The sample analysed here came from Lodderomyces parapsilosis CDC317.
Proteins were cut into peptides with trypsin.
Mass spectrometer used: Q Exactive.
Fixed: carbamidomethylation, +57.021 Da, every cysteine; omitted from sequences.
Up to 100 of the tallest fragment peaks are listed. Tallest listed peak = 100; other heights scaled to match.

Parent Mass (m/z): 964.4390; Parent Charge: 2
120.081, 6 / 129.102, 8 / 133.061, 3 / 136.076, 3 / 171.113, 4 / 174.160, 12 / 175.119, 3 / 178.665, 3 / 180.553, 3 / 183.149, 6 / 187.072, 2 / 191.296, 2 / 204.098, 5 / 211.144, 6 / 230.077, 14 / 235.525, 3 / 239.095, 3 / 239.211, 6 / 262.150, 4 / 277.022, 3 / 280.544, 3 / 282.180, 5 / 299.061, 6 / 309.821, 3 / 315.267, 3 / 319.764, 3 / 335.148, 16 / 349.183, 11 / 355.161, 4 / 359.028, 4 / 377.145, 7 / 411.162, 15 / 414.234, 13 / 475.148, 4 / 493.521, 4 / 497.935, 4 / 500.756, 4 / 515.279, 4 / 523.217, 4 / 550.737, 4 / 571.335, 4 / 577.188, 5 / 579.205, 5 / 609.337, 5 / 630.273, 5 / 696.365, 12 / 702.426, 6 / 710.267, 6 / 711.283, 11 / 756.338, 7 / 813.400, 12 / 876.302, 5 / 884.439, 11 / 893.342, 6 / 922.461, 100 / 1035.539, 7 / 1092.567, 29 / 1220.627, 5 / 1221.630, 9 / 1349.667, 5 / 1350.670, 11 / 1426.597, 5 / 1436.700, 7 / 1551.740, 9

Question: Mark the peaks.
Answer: 120.08 -> imm. F | 171.11 -> GL internal | 175.12 -> y1 | 183.15 -> LP-CO internal | 211.14 -> LP internal | 230.08 -> b2 | 262.15 -> y2 | 349.18 -> y3 | 377.15 -> b3 | 475.15 -> b4-NH3 | 579.21 -> b5 | 609.34 -> y5 | 696.37 -> y6 | 876.30 -> b8-NH3 | 922.46 -> y8 | 1035.54 -> y9 | 1092.57 -> y10 | 1220.63 -> y11 | 1349.67 -> y12 | 1436.70 -> y13 | 1551.74 -> y14

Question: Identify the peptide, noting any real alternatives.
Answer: DNFN(deam)SEQGLPESFISSR (near certain, 99%)